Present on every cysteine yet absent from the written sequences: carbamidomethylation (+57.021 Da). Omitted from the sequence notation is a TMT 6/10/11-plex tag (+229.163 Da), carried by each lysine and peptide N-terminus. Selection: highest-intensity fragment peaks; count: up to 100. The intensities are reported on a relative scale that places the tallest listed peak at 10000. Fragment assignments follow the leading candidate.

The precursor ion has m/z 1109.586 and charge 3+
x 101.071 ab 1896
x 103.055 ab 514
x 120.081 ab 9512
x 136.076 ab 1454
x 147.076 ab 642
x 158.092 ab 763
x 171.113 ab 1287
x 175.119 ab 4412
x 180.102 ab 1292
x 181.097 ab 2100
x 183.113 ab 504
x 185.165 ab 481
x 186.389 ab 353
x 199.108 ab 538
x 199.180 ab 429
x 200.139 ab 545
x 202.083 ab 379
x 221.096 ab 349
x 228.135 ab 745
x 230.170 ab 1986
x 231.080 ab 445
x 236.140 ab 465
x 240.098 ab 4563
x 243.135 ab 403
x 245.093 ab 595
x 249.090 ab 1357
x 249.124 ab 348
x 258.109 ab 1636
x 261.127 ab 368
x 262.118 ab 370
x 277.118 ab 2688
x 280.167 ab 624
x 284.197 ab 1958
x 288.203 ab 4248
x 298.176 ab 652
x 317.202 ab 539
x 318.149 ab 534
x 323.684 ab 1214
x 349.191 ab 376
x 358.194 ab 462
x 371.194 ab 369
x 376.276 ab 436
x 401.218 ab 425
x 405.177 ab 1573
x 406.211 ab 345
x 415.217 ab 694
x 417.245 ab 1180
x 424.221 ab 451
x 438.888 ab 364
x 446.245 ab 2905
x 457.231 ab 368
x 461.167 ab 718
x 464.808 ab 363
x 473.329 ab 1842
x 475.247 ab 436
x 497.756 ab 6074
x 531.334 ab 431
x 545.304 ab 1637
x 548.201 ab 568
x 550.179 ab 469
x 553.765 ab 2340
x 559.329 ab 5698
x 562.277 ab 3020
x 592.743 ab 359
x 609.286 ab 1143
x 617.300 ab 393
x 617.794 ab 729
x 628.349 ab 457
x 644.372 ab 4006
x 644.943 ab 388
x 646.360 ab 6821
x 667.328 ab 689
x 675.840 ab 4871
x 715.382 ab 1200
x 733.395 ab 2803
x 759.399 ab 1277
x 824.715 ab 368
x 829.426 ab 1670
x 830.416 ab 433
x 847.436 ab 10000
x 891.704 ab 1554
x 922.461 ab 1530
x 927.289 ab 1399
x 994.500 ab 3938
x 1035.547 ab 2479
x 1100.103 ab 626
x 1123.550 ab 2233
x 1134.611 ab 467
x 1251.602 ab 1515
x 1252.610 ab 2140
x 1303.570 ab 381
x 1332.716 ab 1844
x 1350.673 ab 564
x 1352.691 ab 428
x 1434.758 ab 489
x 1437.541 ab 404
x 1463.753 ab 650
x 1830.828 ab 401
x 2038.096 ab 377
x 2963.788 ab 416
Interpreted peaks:
* 175.119 = y1
* 288.203 = y2
* 417.245 = y3
* 545.304 = y4
* 644.372 = y5
* 759.399 = y6
* 922.461 = y7
* 1035.547 = y8
* 1134.611 = y9
* 1332.716 = y11
* 317.202 = b1
* 446.245 = b2
* 559.329 = b3
* 646.360 = b4
* 733.395 = b5
* 847.436 = b6
* 994.500 = b7
* 1123.550 = b8
* 1251.602 = b9
* 1350.673 = b10
* 1463.753 = b11
* 158.092 = y1-NH3
* 371.194 = y6-H2O 2+
* 628.349 = b4-H2O
* 715.382 = b5-H2O
* 829.426 = b6-H2O
* 830.416 = b6-NH3
* 531.334 = a3
* 171.113 = int LG
* 181.097 = int TP-H2O
* 199.108 = int TP
* 200.139 = int QV-CO
* 202.083 = int SN
* 221.096 = int M[+15.9949]T-CO
* 228.135 = int QV
* 231.080 = int M[+15.9949]T-H2O
* 240.098 = int EQ-H2O
* 243.135 = int EL
* 249.090 = int M[+15.9949]T
* 249.124 = int FE-CO
* 258.109 = int EQ
* 261.127 = int LM[+15.9949]
* 262.118 = int NF
* 277.118 = int FE
* 280.167 = int PTV-H2O
* 284.197 = int ILG
* 298.176 = int PTV
* 318.149 = int GLM[+15.9949]
* 405.177 = int FEQ
* 101.071 = imm. Q
* 120.081 = imm. F
* 136.076 = imm. Y
* 230.170 = intact tag
* 1252.610 = b9 M+1
Putative peptide: SELSSNFEQVILGLM[+15.9949]TPTVLYDVQELR 0.99
Molecular formula: C145[13C]4H241N34[15N]O48S
Monoisotopic mass: 3325.7319 Da
Intensity explained: 72%
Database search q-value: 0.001
Protein match: Annexin A4 (Anxa4, P97429)
Precursor neutral mass: 3325.736 Da

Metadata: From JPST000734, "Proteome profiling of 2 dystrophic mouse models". The biological source of the sample is Mus musculus. Conditions of this sample: strain: C57BL/6 background; material: tibialis anterior muscle; health: mixed: healthy and Duchenne muscular dystrophy models; multiplexed genotypes: wild type, mdx, mdx52 (3 mice each); fraction: IEF fraction 15. The proteins underwent trypsin digestion. Spectra were recorded on Q Exactive using HCD fragmentation.